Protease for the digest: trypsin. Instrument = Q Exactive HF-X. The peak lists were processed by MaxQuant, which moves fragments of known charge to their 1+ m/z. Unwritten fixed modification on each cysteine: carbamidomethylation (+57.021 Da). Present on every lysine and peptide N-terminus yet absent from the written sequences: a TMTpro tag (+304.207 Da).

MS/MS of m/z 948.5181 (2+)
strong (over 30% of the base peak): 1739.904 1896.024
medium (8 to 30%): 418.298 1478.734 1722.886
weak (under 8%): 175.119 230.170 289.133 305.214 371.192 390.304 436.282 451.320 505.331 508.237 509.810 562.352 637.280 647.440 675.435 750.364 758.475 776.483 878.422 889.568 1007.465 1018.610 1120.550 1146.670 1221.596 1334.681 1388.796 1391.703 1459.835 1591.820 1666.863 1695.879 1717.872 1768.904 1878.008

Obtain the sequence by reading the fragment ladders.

The precursor ion (m/z 948.5181, charge 2+) has a neutral mass of 1895.022 Da.

From a start of water plus a proton (19.018), the y ions read from the C-terminal end:
y1 175.119: +156.101 = R
y 508.237: +333.118 = a gap, perhaps M(+15.99) + W
y 637.280: +129.043 = E
y 750.364: +113.084 = L/I
y 878.422: +128.058 = Q
y 1007.465: +129.043 = E
y 1120.550: +113.085 = L/I
y 1221.596: +101.046 = T
y 1334.681: +113.085 = L/I
y 1391.703: +57.022 = G
y 1478.734: +87.031 = S
MH+ - last y ion: 417.29 = L/I with the terminal +304.21

The b-ion series, read from the N-terminus, with a start of 1.007 (one proton):
b1 418.298: +417.291 = L/I with the terminal +304.21
b2 505.331: +87.033 = S
b3 562.352: +57.021 = G
b4 675.435: +113.083 = L/I
b5 776.483: +101.048 = T
b6 889.568: +113.085 = L/I
b7 1018.610: +129.042 = E
b8 1146.670: +128.060 = Q
b10 1388.796: +242.126 = a gap, perhaps E + L/I
b11 1459.835: +71.039 = A
MH+ minus water minus the last b ion: 418.18 = an open gap

The complement of y 175.119 lies 262.08 from b 1459.835: a gap, perhaps D + F, or D + M(+15.99), or M + M

Result: LSGLTLEQLEA[262.08 Da]R, incomplete where a mass is shown. Each L may be isoleucine.

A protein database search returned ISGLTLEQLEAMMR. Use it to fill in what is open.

- MM: calculated 262.081, observed 262.08
Whole peptide: calculated 1895.018 Da, measured 1895.022.

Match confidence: 0.99
Interpreted peaks: {"175.119": "y1", "289.133": "y2-NH3", "305.214": "whole tag", "371.192": "LEQ internal", "390.304": "a1", "418.298": "b1", "505.331": "b2", "508.237": "y4", "562.352": "b3", "637.280": "y5", "647.440": "a4", "675.435": "b4", "750.364": "y6", "758.475": "b5-H2O", "776.483": "b5", "878.422": "y7", "889.568": "b6", "1007.465": "y8", "1018.610": "b7", "1120.550": "y9", "1146.670": "b8", "1221.596": "y10", "1334.681": "y11", "1388.796": "b10", "1391.703": "y12", "1459.835": "b11", "1478.734": "y13", "1896.024": "p"}